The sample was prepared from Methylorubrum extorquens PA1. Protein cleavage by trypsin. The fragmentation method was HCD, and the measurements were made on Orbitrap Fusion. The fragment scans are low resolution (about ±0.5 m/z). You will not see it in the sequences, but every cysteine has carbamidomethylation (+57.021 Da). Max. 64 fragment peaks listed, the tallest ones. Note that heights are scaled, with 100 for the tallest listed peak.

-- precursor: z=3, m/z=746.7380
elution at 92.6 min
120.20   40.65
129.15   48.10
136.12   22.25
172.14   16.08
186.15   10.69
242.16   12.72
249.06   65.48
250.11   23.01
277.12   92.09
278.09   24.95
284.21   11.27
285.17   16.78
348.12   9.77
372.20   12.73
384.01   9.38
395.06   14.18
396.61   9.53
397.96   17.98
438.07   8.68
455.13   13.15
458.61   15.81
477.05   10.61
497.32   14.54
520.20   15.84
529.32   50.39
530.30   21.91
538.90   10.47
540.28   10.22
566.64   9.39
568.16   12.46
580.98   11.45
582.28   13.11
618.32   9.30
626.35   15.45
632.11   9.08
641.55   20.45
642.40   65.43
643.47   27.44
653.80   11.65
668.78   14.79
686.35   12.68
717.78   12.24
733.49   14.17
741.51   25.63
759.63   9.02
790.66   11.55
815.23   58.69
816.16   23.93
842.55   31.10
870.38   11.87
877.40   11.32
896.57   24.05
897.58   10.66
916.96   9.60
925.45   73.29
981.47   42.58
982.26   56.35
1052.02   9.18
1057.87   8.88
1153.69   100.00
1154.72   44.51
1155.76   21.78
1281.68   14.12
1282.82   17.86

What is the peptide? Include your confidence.
FELGYYALKPDVTVIAPWR
Est. probability: 0.99

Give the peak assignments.
y4 at 529.32, y5 at 642.40, y6 at 741.51, y7 at 842.55, y10 at 1153.69, y11 at 1281.68, y11(2+) at 641.55, y13(2+) at 733.49, y14(2+) at 815.23, y15(2+) at 896.57, y16(2+) at 925.45, y17(2+) at 981.47, b2 at 277.12, b3-18 at 372.20, a2 at 249.06, imm. F at 120.20, imm. Y at 136.12, y4 isotope at 530.30, y5 isotope at 643.47, y10 isotope at 1154.72